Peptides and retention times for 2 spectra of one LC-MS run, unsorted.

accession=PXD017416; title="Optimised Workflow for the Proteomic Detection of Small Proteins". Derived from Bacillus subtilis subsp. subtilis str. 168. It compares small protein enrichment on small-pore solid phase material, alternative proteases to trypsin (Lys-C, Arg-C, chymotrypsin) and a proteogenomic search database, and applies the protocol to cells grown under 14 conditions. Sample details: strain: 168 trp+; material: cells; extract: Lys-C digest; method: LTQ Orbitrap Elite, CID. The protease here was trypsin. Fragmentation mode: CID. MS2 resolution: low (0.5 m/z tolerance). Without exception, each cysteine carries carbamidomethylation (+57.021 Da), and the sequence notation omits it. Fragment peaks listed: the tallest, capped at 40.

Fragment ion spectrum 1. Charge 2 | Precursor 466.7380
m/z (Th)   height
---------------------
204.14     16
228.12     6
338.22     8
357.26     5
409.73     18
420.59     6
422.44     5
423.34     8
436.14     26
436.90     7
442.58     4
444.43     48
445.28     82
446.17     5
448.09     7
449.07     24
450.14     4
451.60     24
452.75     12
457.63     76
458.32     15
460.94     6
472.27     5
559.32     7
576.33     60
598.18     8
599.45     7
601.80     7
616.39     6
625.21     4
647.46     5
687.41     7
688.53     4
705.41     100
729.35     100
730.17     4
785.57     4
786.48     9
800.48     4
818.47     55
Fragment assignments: y2 (204.14), y6 (576.33), y7 (705.41), y8 (818.47), y8(2+) (409.73), b2 (228.12), b4 (472.27), b6 (616.39), b7 (729.35), b8 (786.48), y7-H2O (687.41), y8-H2O (800.48), b6-H2O (598.18), precursor-H2O(2+) (457.63), y7-H2O iso1 (688.53), b7 iso1 (730.17)
ID: (carb)-ALEDSGIGK 0.90
RT: 61.7 min

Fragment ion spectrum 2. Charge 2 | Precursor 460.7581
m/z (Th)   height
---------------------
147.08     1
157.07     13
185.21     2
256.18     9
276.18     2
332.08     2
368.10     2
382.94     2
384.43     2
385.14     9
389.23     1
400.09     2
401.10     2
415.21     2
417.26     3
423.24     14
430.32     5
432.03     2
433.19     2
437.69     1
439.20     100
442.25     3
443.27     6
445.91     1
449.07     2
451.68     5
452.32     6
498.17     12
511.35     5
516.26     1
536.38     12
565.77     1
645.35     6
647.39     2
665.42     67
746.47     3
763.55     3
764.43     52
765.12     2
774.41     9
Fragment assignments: y1 (147.08), y2 (276.18), y3 (423.24), y4 (536.38), y5 (665.42), y6 (764.43), y6(2+) (382.94), b1 (157.07), b2 (256.18), b3 (385.14), b4 (498.17), b5 (645.35), b6 (774.41), y5-H2O (647.39), precursor-H2O(2+) (451.68)
ID: (carb)-LVELFEK 0.85 or another sequence or form 0.15
RT: 142.4 min